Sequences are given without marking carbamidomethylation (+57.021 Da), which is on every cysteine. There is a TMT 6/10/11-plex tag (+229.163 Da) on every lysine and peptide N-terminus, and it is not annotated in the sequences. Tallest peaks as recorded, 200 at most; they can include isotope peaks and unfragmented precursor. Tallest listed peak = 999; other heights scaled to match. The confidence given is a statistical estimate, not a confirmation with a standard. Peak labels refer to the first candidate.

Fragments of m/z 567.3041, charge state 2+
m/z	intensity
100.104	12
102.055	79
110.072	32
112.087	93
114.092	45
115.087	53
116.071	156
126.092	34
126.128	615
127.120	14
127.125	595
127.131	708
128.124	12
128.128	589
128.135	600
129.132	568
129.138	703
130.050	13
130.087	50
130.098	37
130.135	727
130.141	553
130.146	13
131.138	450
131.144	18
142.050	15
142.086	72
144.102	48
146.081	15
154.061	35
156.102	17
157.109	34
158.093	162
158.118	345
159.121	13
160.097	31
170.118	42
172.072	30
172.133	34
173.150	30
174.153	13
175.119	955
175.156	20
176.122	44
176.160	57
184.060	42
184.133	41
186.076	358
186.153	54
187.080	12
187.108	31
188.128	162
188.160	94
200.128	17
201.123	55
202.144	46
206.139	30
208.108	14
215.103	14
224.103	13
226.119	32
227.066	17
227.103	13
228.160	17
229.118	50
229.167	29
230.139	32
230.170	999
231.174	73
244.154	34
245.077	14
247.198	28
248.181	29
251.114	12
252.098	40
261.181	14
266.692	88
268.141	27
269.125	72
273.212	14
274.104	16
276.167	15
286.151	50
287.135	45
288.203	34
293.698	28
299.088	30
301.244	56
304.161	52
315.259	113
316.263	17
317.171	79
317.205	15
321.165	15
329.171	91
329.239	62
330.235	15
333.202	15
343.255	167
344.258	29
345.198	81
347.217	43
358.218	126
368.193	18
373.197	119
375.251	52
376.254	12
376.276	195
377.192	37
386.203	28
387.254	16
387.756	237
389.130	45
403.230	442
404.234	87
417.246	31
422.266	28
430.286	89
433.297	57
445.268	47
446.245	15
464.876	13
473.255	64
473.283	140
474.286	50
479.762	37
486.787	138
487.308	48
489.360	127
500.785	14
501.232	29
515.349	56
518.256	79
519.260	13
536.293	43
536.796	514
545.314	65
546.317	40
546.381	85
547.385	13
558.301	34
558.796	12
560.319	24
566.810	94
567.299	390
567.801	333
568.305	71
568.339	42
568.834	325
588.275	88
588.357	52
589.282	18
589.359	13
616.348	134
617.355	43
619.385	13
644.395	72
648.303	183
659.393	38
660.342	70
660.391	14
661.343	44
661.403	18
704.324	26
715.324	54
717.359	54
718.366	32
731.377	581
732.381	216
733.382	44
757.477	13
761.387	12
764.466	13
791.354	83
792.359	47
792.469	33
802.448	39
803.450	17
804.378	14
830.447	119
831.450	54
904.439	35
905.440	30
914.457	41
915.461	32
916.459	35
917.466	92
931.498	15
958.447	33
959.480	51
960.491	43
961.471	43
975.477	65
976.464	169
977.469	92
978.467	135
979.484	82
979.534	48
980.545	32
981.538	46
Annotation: 102.055: immonium E, 112.087: immonium R-NH3, 126.128: reporter, 127.120: reporter, 127.125: reporter, 127.131: reporter, 128.124: reporter, 128.128: reporter, 128.135: reporter, 129.132: reporter, 129.138: reporter, 130.135: reporter, 130.141: reporter, 130.146: reporter, 131.138: reporter, 131.144: reporter, 157.109: y1-H2O, 158.093: y1-NH3, 175.119: y1, 176.122: y1 isotope, 230.170: tag ion, 231.174: tag ion isotope, 274.104: int. SGQ(+0.98), 286.151: y2-H2O, 287.135: y2-NH3, 304.161: y2, 315.259: a1, 316.263: a1 isotope, 343.255: b1, 344.258: b1 isotope, 386.203: y3-NH3, 389.130: int. SGQ(+0.98)D, 403.230: y3, 404.234: y3 isotope, 430.286: b2, 487.308: b3, 501.232: y4-NH3, 518.256: y4, 519.260: y4 isotope, 558.301: precursor-H2O^2, 558.796: precursor-NH3^2, 588.357: a4, 589.359: a4 isotope, 616.348: b4, 617.355: b4 isotope, 704.324: y6, 731.377: b5, 732.381: b5 isotope, 733.382: b5 2nd isotope, 791.354: y7, 792.359: y7 isotope, 802.448: a6, 803.450: a6 isotope, 830.447: b6, 831.450: b6 isotope, 931.498: a7, 959.480: b7, 960.491: b7 isotope
Possible peptides:
- LSGQ(+0.98)DVER (firm)
Monoisotopic mass: 1132.5927 Da; Matched intensity: 57%; Backbone bonds with an ion: 7 of 7; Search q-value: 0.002

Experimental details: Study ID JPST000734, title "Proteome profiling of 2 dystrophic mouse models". The biological source of the sample is Mus musculus. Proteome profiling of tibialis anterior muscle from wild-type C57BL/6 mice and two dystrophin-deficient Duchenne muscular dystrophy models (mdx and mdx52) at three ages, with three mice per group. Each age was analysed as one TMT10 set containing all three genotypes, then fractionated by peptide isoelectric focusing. Sample conditions: strain: C57BL/6 background; material: tibialis anterior muscle; health: mixed: healthy and Duchenne muscular dystrophy models; time: 80 weeks of age; multiplexed genotypes: wild type, mdx, mdx52 (3 mice each); fraction: IEF fraction 25. Cleavage enzyme: trypsin. The measurements used Q Exactive as the mass spectrometer and HCD for fragmentation.